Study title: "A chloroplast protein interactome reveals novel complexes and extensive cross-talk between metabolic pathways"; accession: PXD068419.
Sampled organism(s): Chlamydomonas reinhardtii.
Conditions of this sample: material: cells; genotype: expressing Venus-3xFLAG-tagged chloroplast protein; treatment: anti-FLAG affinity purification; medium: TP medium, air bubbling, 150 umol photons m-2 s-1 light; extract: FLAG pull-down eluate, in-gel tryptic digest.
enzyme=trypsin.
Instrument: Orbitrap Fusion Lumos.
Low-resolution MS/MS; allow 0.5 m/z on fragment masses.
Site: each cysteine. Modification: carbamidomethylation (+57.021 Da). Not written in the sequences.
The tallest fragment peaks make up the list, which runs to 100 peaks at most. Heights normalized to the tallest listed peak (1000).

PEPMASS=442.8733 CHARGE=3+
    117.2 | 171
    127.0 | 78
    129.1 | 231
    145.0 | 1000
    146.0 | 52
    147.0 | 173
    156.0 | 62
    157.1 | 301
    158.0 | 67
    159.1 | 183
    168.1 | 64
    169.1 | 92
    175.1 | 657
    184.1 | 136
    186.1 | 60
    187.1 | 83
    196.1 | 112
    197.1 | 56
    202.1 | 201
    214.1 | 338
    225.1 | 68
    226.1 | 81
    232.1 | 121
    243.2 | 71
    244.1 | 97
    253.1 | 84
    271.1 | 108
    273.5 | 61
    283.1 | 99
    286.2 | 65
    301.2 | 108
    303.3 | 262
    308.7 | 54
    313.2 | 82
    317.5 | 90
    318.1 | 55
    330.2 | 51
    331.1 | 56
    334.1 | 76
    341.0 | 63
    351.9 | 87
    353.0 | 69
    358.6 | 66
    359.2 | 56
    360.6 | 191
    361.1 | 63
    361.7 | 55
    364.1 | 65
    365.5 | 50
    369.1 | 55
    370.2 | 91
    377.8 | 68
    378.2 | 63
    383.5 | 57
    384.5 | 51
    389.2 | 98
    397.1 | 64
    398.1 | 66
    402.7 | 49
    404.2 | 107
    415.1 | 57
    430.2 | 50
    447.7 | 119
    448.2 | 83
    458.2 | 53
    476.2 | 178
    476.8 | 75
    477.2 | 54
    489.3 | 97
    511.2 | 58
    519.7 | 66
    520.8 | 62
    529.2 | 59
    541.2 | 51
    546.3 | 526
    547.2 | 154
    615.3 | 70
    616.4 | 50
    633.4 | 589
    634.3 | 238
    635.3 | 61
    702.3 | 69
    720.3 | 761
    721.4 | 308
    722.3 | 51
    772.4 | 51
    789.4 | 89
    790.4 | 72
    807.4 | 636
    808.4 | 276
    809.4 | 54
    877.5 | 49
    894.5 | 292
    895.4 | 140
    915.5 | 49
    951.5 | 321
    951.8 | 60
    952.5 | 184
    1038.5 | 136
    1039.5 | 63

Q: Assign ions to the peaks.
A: y1 at 175.1 | y2 at 303.3 | y3 at 489.3 | y4 at 546.3 | y5 at 633.4 | y6 at 720.3 | y7 at 807.4 | y7²⁺ at 404.2 | y8 at 894.5 | y8²⁺ at 447.7 | y9 at 951.5 | y9²⁺ at 476.2 | y10 at 1038.5 | y10²⁺ at 519.7 | b2 at 145.0 | b3 at 202.1 | y1-H2O at 157.1 | y2-NH3 at 286.2 | y4-NH3 at 529.2 | y7-H2O at 789.4 | b2-H2O at 127.0 | b3-H2O at 184.1 | b4-H2O at 271.1 | immonium W at 159.1 | y4 13C at 547.2 | y5 13C at 634.3 | y6 13C at 721.4 | y7 13C at 808.4 | y8 13C at 895.4 | y10 13C at 1039.5

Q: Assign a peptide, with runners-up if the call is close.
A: SGGSSGSSSSGWKR [0.99]

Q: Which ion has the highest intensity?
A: Identity of m/z 145.0: b2 - the first 2 residues (SG), charge 1+.

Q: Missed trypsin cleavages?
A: Cleavage did not occur after K13; the total is 1.